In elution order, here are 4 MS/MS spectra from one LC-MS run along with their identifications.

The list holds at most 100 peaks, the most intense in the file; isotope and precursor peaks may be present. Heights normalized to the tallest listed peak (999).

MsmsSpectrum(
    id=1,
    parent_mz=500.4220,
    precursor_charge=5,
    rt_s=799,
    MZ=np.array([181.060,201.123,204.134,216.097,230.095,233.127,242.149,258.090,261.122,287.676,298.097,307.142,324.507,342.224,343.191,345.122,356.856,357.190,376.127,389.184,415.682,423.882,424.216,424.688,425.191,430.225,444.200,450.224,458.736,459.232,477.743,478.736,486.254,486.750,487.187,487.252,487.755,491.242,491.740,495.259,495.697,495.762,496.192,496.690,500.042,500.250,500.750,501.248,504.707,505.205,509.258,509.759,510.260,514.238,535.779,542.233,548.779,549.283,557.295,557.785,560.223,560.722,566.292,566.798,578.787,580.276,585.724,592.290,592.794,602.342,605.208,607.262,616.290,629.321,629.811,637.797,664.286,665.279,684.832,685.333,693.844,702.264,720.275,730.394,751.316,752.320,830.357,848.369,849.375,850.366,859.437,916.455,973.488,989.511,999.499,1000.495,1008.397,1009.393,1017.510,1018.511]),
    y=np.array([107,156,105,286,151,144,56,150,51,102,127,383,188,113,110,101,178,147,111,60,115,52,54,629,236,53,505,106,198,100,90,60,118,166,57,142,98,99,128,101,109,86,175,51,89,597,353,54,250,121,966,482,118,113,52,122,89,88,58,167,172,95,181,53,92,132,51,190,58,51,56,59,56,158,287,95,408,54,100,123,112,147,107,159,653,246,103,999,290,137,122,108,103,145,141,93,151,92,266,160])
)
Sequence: GKRPYQEGTPC(cam)SQC(cam)PSGYHC(cam)K via the M+1 peak (probable, 90%)
Monoisotopic mass: 2496.0733 Da
Protein: Peptidase inhibitor 16 (PI16, Q6UXB8)
Measured neutral mass: 2497.074 Da (M+1 peak)
Peaks accounted for: 216.10 is SQ internal, 230.10 is PC(cam)-CO internal, 233.13 is PY-CO internal, 258.09 is PC(cam) internal, 261.12 is PY internal, 298.10 is HC(cam) internal, 307.14 is y(2), 342.22 is b(3), 345.12 is PC(cam)S internal, 376.13 is C(cam)SQ internal, 389.18 is PYQ internal, 415.68 is y(7)-H2O^2, 424.69 is y(7)^2, 425.19 is y(7)^2 iso1, 430.23 is b(7)^2, 444.20 is y(3), 450.22 is b(8)-NH3^2, 458.74 is b(8)^2, 495.70 is y(8)-H2O^2, 496.19 is y(8)-NH3^2, 496.69 is y(8)-NH3^2 iso1, 504.71 is y(8)^2, 505.21 is y(8)^2 iso1, 509.26 is b(9)^2, 509.76 is b(9)^2 iso1, 510.26 is b(9)^2 iso2, 542.23 is PSGYH internal, 548.78 is b(10)-H2O^2, 549.28 is b(10)-H2O^2 iso1, 557.79 is b(10)^2, 560.22 is y(9)-NH3^2, 560.72 is y(9)-NH3^2 iso1, 602.34 is b(5), 607.26 is y(4), 637.80 is b(11)^2, 664.29 is y(5), 702.26 is PSGYHC(cam) internal, 730.39 is b(6), 751.32 is y(6), 752.32 is y(6) iso1, 830.36 is y(7)-H2O, 848.37 is y(7), 849.38 is y(7) iso1, 859.44 is b(7), 916.46 is b(8), 989.51 is a(9), 999.50 is b(9)-H2O, 1000.50 is b(9)-H2O iso1, 1008.40 is y(8), 1009.39 is y(8) iso1, 1017.51 is b(9), 1018.51 is b(9) iso1

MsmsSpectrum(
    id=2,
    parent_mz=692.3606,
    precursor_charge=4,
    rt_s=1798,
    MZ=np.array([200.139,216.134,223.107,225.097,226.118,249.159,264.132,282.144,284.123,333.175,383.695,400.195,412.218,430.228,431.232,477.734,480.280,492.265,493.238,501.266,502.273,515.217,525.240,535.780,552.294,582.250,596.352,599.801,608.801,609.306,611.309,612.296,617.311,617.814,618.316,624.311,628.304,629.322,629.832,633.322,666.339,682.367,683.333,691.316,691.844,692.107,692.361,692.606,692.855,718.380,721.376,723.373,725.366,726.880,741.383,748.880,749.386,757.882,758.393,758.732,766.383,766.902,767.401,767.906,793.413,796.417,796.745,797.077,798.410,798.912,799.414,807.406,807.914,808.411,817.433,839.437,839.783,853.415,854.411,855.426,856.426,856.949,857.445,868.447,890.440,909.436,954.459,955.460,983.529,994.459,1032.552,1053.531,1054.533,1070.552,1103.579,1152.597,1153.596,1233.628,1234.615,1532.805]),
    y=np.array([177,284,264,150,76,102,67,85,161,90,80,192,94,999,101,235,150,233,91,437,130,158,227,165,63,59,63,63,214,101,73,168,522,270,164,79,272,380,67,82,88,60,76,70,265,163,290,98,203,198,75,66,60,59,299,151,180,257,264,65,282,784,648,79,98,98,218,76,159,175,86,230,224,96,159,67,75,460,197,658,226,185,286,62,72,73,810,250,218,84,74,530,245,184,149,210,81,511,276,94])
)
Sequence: YSKNILDRQDPPSVVVTSHQAPGEK via the M+1 peak (probable, 90%)
Monoisotopic mass: 2764.4144 Da
Protein: Zinc-alpha-2-glycoprotein (AZGP1, P25311)
Measured neutral mass: 2765.413 Da (M+1 peak)
Peaks accounted for: 216.13 is SK internal, 223.11 is a(2), 225.10 is SH internal, 226.12 is APG internal, 264.13 is PPS-H2O internal, 282.14 is PPS internal, 284.12 is PGE internal, 333.18 is y(3), 383.70 is y(7)^2, 400.20 is DRQ internal, 412.22 is y(4)-H2O, 430.23 is y(4), 431.23 is y(4) iso1, 477.73 is y(9)^2, 480.28 is PPSVV internal, 493.24 is b(4), 501.27 is y(5), 502.27 is y(5) iso1, 515.22 is DRQD internal, 608.80 is b(10)-NH3^2, 609.31 is b(10)-NH3^2 iso1, 611.31 is y(6)-H2O, 612.30 is y(6)-NH3, 617.31 is b(10)^2, 617.81 is b(10)^2 iso1, 618.32 is b(10)^2 iso2, 629.32 is y(6), 692.11 is parent^4, 692.36 is parent^4 iso1, 692.61 is parent^4 iso2, 692.86 is parent^4 iso3, 718.38 is y(14)^2, 748.88 is b(13)-H2O^2, 749.39 is b(13)-H2O^2 iso1, 757.88 is b(13)^2, 758.39 is y(21)^3, 758.73 is y(21)^3 iso1, 766.38 is y(7), 766.90 is y(15)^2, 767.40 is y(15)^2 iso1, 767.91 is y(15)^2 iso2, 796.42 is y(22)^3, 796.75 is y(22)^3 iso1, 797.08 is y(22)^3 iso2, 798.41 is b(14)-H2O^2, 798.91 is b(14)-NH3^2, 799.41 is b(14)-NH3^2 iso1, 807.41 is b(14)^2, 807.91 is b(14)^2 iso1, 808.41 is b(14)^2 iso2, 853.42 is y(8), 854.41 is y(8) iso1, 856.95 is b(15)^2, 857.45 is b(15)^2 iso1, 954.46 is y(9), 955.46 is y(9) iso1, 1053.53 is y(10), 1054.53 is y(10) iso1, 1152.60 is y(11), 1153.60 is y(11) iso1, 1233.63 is b(10), 1532.81 is y(15)

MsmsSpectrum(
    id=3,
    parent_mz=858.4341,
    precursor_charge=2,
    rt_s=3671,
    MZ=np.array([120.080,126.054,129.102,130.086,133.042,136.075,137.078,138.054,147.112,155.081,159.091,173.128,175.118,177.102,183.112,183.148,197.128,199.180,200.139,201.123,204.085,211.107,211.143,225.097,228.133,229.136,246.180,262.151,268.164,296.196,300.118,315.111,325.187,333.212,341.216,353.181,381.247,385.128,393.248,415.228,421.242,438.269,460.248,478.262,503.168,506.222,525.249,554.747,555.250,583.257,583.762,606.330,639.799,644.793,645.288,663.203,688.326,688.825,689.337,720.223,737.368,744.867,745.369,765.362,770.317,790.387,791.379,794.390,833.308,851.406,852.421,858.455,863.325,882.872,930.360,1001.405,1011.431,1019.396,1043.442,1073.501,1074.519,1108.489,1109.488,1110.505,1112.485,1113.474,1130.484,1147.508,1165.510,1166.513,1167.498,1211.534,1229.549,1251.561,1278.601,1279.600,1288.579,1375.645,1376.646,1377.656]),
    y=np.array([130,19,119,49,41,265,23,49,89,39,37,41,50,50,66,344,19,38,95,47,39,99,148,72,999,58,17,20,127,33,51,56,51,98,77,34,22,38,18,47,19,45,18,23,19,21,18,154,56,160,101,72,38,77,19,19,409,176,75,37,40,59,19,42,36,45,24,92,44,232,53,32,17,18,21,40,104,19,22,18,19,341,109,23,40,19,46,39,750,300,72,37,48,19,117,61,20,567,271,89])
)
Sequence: INIPIGPC(cam)GGMC(cam)LSVK (secure, 99%)
Monoisotopic mass: 1714.8569 Da
Protein: Frizzled-4 (FZD4, Q9ULV1)
Measured neutral mass: 1714.854 Da
Peaks accounted for: 129.10 is y(1)-H2O, 130.09 is y(1)-NH3, 133.04 is imm C(cam), 147.11 is y(1), 155.08 is GP internal, 173.13 is LS-CO internal, 183.11 is LS-H2O internal, 183.15 is IP-CO internal, 200.14 is a(2), 201.12 is LS internal, 211.11 is b(2)-NH3, 211.14 is IP internal, 228.13 is b(2), 229.14 is b(2) iso1, 246.18 is y(2), 268.16 is PIG internal, 315.11 is GPC(cam) internal, 325.19 is NIP internal, 333.21 is y(3), 341.22 is b(3), 381.25 is IPIG internal, 421.24 is b(4)-NH3, 438.27 is b(4), 503.17 is PC(cam)GGM internal, 506.22 is y(9)^2, 525.25 is PIGPC(cam) internal, 554.75 is y(10)^2, 555.25 is y(10)^2 iso1, 583.26 is y(11)^2, 583.76 is y(11)^2 iso1, 606.33 is y(5), 639.80 is y(12)^2, 663.20 is PC(cam)GGMC(cam) internal, 688.33 is y(13)^2, 688.83 is y(13)^2 iso1, 737.37 is y(6), 744.87 is y(14)^2, 745.37 is y(14)^2 iso1, 794.39 is y(7), 851.41 is y(8), 1011.43 is y(9), 1108.49 is y(10), 1109.49 is y(10) iso1, 1147.51 is y(11)-H2O, 1165.51 is y(11), 1166.51 is y(11) iso1, 1278.60 is y(12), 1279.60 is y(12) iso1, 1375.65 is y(13), 1376.65 is y(13) iso1, 1377.66 is y(13) iso2

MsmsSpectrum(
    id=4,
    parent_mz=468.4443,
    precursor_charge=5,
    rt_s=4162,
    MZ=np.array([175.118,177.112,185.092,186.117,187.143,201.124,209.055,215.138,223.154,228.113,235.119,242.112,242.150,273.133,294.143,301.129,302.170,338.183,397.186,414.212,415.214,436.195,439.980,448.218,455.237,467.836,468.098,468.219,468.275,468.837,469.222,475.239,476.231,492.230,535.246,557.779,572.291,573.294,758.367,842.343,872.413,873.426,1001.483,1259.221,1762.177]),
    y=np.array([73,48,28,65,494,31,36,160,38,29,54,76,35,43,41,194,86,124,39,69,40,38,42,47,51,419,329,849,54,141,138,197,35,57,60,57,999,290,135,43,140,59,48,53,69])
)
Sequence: TLSPGNQLYHLIQNWPHYR via the M+1 peak (probable, 90%)
Monoisotopic mass: 2336.1814 Da
Protein: Peptidoglycan recognition protein 1 (PGLYRP1, O75594)
Measured neutral mass: 2337.185 Da (M+1 peak)
Peaks accounted for: 175.12 is y(1), 185.09 is SP internal, 187.14 is a(2), 201.12 is LS internal, 215.14 is b(2), 235.12 is PH internal, 242.11 is SPG internal, 242.15 is QL internal, 273.13 is YH-CO internal, 301.13 is YH internal, 302.17 is b(3), 338.18 is y(2), 414.21 is LYH internal, 415.21 is LYH internal iso1, 455.24 is y(10)^3, 475.24 is y(3), 492.23 is y(7)-NH3^2, 572.29 is y(4), 573.29 is y(4) iso1, 758.37 is y(5), 872.41 is y(6)

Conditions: organism=Homo sapiens. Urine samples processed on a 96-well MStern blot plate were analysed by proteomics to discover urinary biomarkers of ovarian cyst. The sample: material: urine; method: MStern blot, Q Exactive, 75 min gradient, DDA. The proteins underwent trypsin digestion. Dissociation method: HCD.